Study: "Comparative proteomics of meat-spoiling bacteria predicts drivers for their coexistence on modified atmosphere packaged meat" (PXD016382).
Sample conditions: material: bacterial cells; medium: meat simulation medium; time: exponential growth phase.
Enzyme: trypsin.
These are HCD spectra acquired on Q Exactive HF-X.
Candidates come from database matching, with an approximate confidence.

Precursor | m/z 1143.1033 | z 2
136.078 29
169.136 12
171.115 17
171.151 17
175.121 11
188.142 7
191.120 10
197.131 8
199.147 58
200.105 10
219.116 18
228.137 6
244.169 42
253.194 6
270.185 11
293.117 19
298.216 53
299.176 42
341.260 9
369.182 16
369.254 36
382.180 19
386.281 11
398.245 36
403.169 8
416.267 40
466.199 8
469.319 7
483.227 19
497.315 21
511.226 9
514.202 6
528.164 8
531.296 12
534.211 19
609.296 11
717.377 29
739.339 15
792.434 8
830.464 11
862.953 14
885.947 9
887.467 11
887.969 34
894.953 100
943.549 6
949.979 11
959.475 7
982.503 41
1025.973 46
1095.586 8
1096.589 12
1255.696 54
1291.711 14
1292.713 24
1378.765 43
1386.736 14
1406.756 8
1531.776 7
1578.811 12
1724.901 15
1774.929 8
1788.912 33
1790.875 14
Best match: VVVAQPGTM(ox)MPSGALIWDGALR
Estimated confidence: 50%
Competing matches: VVVAQPGTM(ox)MPSGALIWDGAIR 50%
The sequence fits with Ile and with Leu.
Measured neutral mass: 2284.192 Da
Identified fragments under the best match: {"y(1)": 175.121, "y(4)": 416.267, "y(5)": 531.296, "y(6)": 717.377, "y(7)": 830.464, "y(8)": 943.549, "y(12)": 1255.696, "y(13)": 1386.736, "y(17)": 1788.912, "y(17)^2": 894.953, "b(2)": 199.147, "b(3)": 298.216, "b(4)": 369.254, "b(5)": 497.315, "y(17)-CH4SO": 1724.901, "y(17)-CH4SO^2": 862.953, "y(17)-H2O^2": 885.947, "y(18)-H2O^2": 949.979, "a(2)": 171.151, "a(4)": 341.260, "a(5)": 469.319, "int(VA)": 171.115, "int(AQ)": 200.105, "int(VVA)": 270.185, "int(VAQ)": 299.176, "int(VVAQ)": 398.245, "int(PGTM(ox))": 403.169, "int(PGTM(ox)M)": 534.211}